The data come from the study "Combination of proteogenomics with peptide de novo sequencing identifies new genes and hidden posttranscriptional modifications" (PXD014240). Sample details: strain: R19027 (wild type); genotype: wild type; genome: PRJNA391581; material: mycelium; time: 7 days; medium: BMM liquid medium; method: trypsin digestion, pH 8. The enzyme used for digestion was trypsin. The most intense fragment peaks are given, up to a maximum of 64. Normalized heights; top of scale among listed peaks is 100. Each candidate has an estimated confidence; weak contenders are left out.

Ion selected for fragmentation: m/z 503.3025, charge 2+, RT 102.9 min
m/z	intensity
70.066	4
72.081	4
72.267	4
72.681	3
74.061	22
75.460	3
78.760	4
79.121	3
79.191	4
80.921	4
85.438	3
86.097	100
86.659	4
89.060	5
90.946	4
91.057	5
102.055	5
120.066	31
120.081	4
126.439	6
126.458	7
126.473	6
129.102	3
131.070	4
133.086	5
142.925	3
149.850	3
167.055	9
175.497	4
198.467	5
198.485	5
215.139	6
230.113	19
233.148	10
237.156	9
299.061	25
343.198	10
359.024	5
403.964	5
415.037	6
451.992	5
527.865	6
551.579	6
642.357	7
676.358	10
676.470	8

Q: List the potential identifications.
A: TQLLFGLLT
Confidence: almost certain

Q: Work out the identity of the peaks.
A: 74.061 (a1), 86.097 (imm. L/I), 102.055 (y1-H2O), 120.066 (y1), 120.081 (imm. F), 215.139 (y2-H2O), 230.113 (b2), 233.148 (y2), 343.198 (b3), 642.357 (b6-H2O)

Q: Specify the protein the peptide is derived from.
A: Conserved oligomeric Golgi complex subunit 1 (SMACR_06692, A0A8S8ZFS6), residues 929 to 937.

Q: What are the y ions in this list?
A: y1 and y2.

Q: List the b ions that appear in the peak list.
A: b2 and b3.